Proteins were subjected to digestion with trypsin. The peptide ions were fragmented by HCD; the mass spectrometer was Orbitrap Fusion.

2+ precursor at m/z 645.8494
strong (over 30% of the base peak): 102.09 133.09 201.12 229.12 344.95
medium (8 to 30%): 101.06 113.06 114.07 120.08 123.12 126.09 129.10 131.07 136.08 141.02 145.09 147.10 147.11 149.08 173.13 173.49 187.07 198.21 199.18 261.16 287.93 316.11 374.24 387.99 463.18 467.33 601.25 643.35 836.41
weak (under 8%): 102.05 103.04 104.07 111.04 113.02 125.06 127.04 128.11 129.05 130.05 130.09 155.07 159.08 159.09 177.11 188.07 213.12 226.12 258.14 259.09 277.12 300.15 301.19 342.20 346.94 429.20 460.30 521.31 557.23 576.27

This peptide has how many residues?
Residue count: 11.

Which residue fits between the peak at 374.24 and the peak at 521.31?
A difference of 147.07 is observed; it matches phenylalanine (F), residue mass 147.07.

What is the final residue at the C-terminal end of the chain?
Lysine, written K.

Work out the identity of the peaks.
102.05	Imm-E
120.08	Imm-F
129.10	y1-H2O
130.09	y1-NH3
147.11	y1
201.12	a2
229.12	b2
261.16	y2
300.15	int(LGE)
316.11	int(GEE)
342.20	b3
374.24	y3
429.20	int(LGEE)
463.18	int(GEEF)
521.31	y4
836.41	y7

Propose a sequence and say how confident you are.
DIILGEEFINK
Estimated confidence: secure

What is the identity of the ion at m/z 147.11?
That's y1 at m/z 147.11, in other words the last residue (K), charge 1+.

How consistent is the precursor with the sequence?
We calculate m/z 645.8506, so the error is -1.9 ppm.

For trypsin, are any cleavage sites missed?
Zero missed sites.

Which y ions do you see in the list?
y1, y2, y3, y4 and y7.